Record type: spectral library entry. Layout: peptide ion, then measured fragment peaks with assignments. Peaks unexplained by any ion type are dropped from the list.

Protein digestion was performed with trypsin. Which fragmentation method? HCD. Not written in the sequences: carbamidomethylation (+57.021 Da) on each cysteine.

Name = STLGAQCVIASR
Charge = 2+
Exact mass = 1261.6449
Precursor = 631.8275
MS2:
101.071 | 341 (immonium Q)
161.091 | 246 (a2)
171.076 | 207 (b2-H2O)
175.118 | 278 (y1)
189.086 | 349 (b2)
242.148 | 109 (internal LGA)
254.148 | 84 (internal TLG-H2O)
257.124 | 60 (internal GAQ)
262.150 | 131 (y2)
272.159 | 72 (internal TLG)
284.159 | 279 (b3-H2O)
333.187 | 372 (y3)
341.181 | 185 (b4-H2O)
359.191 | 181 (b4)
370.209 | 61 (internal LGAQ)
408.213 | 70 (y7-H2O++)
446.271 | 314 (y4)
545.338 | 204 (y5)
579.310 | 76 (y11-H2O++)
705.369 | 477 (y6)
816.401 | 93 (y7-NH3)
833.427 | 432 (y7)
904.464 | 277 (y8)
944.456 | 70 (y9-NH3)
961.485 | 1000 (y9)
1074.568 | 218 (y10)
Estimated probability: 99%